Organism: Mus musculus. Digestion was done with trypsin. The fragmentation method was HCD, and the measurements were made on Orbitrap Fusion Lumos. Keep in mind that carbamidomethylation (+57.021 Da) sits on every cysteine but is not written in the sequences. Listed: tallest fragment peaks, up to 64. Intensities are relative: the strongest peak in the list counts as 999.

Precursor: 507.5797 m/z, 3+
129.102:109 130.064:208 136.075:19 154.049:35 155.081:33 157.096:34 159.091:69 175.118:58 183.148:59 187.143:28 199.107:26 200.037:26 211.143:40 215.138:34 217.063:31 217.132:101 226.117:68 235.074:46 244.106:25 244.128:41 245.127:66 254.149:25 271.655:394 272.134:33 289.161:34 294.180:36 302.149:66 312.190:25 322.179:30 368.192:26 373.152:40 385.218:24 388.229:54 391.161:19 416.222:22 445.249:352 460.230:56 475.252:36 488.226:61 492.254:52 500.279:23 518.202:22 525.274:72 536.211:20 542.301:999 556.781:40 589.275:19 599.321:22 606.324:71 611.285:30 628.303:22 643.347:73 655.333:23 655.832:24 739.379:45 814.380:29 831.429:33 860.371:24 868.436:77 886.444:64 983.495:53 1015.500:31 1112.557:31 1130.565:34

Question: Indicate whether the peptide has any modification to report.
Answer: Yes; oxidation on M4.

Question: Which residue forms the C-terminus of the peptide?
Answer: It is arginine (R).

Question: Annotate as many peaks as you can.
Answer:
| m/z | ion |
|---|---|
| 542.301 | y5 |
| 271.655 | y5 2+ |
| 445.249 | y4 |
| 129.102 | a2 |
| 217.132 | internal PF-CO |
| 868.436 | y8-H2O |
| 643.347 | y6 |
| 525.274 | y5-NH3 |
| 159.091 | imm W |
| 226.117 | b3-H2O |
| 302.149 | internal PFG |
| 245.127 | internal PF |
| 886.444 | y8 |
| 488.226 | internal PFGW |
| 175.118 | y1 |
| 388.229 | y3 |
| 235.074 | internal SM(+15.99) |
| 244.128 | b3 |
| 556.781 | y10-H2O 2+ |
| 373.152 | b4-H2O |
| 289.161 | y2 |
| 1130.565 | y10 |
| 157.096 | b2 |
| 272.134 | y2-NH3 |
| 155.081 | internal PG |
| 1015.500 | y9-H2O |
| 217.063 | internal SM(+15.99)-H2O |
| 1112.557 | y10-H2O |
| 322.179 | y6 2+ |
| 814.380 | b8-CH4SO |
| 199.107 | internal TP |
| 368.192 | internal PGVN |
| 254.149 | internal PGV |
| 244.106 | internal GW |
| 860.371 | b8-H2O |
| 628.303 | b7-CH4SO |
| 589.275 | internal PFGWT |
| 391.161 | b4 |

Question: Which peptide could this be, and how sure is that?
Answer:
  GVSM(+15.99)PFGWTPGVNR: 0.98